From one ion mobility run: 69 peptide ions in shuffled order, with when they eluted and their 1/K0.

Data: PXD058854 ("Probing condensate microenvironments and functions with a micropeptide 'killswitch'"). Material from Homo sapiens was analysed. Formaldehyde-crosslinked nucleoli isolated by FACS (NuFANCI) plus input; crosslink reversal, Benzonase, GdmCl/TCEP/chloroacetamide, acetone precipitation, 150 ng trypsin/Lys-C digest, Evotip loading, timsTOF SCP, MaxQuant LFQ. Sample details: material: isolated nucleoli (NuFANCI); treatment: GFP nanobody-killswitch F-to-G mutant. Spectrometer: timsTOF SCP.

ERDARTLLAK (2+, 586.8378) RT 15.6 min; 1/K0 = 0.896
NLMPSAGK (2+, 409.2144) RT 17.5 min; 1/K0 = 0.731
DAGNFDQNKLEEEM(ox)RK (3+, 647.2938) RT 26.4 min; 1/K0 = 0.895
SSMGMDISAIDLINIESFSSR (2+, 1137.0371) RT 60.7 min; 1/K0 = 1.245
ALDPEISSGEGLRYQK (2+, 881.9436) RT 28.0 min; 1/K0 = 1.145
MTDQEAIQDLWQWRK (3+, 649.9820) RT 46.1 min; 1/K0 = 0.884
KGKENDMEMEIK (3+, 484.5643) RT 16.5 min; 1/K0 = 0.784
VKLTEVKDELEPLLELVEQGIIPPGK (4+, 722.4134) RT 62.6 min; 1/K0 = 0.968
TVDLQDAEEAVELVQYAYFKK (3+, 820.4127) RT 60.0 min; 1/K0 = 1.050
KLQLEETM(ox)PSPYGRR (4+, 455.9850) RT 28.6 min; 1/K0 = 0.766
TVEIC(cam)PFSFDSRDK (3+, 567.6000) RT 38.6 min; 1/K0 = 0.820
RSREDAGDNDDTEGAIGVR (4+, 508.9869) RT 14.9 min; 1/K0 = 0.791
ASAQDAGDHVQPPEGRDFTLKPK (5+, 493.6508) RT 24.1 min; 1/K0 = 0.812
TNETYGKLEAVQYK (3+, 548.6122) RT 24.1 min; 1/K0 = 0.813
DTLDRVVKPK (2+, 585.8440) RT 34.5 min; 1/K0 = 0.919
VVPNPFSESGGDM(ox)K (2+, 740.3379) RT 30.4 min; 1/K0 = 0.974
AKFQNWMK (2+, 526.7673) RT 22.9 min; 1/K0 = 0.851
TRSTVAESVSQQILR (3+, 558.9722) RT 31.0 min; 1/K0 = 0.897
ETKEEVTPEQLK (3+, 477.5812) RT 17.3 min; 1/K0 = 0.841
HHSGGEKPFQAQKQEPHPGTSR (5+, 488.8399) RT 11.1 min; 1/K0 = 0.845
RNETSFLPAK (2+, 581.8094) RT 21.2 min; 1/K0 = 0.881
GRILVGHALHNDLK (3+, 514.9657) RT 19.0 min; 1/K0 = 0.856
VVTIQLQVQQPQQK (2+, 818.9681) RT 33.7 min; 1/K0 = 1.045
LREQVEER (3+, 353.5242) RT 11.4 min; 1/K0 = 0.684
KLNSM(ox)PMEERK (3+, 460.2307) RT 11.3 min; 1/K0 = 0.721
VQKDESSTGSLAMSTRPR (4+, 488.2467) RT 15.9 min; 1/K0 = 0.827
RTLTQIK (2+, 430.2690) RT 13.1 min; 1/K0 = 0.790
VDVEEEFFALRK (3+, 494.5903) RT 42.2 min; 1/K0 = 0.777
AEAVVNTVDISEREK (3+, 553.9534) RT 24.2 min; 1/K0 = 0.832
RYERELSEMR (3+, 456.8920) RT 14.9 min; 1/K0 = 0.755
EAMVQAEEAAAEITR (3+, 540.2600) RT 36.9 min; 1/K0 = 0.831
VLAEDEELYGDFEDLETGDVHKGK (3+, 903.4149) RT 42.7 min; 1/K0 = 1.063
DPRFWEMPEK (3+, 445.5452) RT 34.1 min; 1/K0 = 0.743
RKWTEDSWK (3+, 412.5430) RT 16.6 min; 1/K0 = 0.744
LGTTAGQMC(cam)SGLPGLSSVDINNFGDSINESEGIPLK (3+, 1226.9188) RT 55.9 min; 1/K0 = 1.106
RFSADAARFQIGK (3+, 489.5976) RT 26.0 min; 1/K0 = 0.811
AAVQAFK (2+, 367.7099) RT 16.1 min; 1/K0 = 0.676
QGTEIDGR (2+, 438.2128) RT 11.4 min; 1/K0 = 0.753
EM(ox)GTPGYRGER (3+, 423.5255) RT 11.4 min; 1/K0 = 0.767
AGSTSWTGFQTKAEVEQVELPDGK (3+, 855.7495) RT 39.0 min; 1/K0 = 0.966
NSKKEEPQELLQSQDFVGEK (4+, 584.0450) RT 31.2 min; 1/K0 = 0.813
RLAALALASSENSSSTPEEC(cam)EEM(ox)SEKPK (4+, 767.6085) RT 27.8 min; 1/K0 = 1.009
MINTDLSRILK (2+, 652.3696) RT 39.3 min; 1/K0 = 0.980
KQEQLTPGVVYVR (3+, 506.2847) RT 28.0 min; 1/K0 = 0.832
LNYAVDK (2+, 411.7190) RT 16.4 min; 1/K0 = 0.736
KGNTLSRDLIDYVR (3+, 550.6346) RT 33.4 min; 1/K0 = 0.803
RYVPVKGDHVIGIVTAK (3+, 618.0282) RT 25.9 min; 1/K0 = 0.890
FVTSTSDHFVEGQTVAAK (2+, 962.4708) RT 26.4 min; 1/K0 = 1.177
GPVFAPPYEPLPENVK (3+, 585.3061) RT 42.7 min; 1/K0 = 0.808
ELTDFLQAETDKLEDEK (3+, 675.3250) RT 45.7 min; 1/K0 = 0.866
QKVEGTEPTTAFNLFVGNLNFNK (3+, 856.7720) RT 53.8 min; 1/K0 = 0.984
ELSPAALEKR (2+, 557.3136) RT 21.6 min; 1/K0 = 0.881
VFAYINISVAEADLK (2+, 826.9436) RT 50.6 min; 1/K0 = 1.067
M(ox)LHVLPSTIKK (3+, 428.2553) RT 21.8 min; 1/K0 = 0.738
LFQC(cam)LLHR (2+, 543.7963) RT 32.7 min; 1/K0 = 0.865
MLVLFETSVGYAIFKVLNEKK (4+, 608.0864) RT 62.5 min; 1/K0 = 0.876
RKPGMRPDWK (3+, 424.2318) RT 12.4 min; 1/K0 = 0.710
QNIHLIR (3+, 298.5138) RT 18.7 min; 1/K0 = 0.656
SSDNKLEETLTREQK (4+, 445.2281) RT 21.0 min; 1/K0 = 0.763
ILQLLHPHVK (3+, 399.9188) RT 28.1 min; 1/K0 = 0.714
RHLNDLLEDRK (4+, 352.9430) RT 17.8 min; 1/K0 = 0.656
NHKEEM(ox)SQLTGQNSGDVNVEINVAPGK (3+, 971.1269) RT 28.0 min; 1/K0 = 1.008
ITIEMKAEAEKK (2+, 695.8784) RT 18.4 min; 1/K0 = 1.015
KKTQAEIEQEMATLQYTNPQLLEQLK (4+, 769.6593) RT 45.7 min; 1/K0 = 0.968
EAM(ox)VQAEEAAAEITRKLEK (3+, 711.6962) RT 38.2 min; 1/K0 = 0.922
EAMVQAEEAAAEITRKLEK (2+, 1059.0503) RT 44.1 min; 1/K0 = 1.265
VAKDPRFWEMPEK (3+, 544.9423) RT 29.1 min; 1/K0 = 0.799
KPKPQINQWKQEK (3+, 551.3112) RT 12.5 min; 1/K0 = 0.846
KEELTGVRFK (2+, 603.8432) RT 19.2 min; 1/K0 = 0.908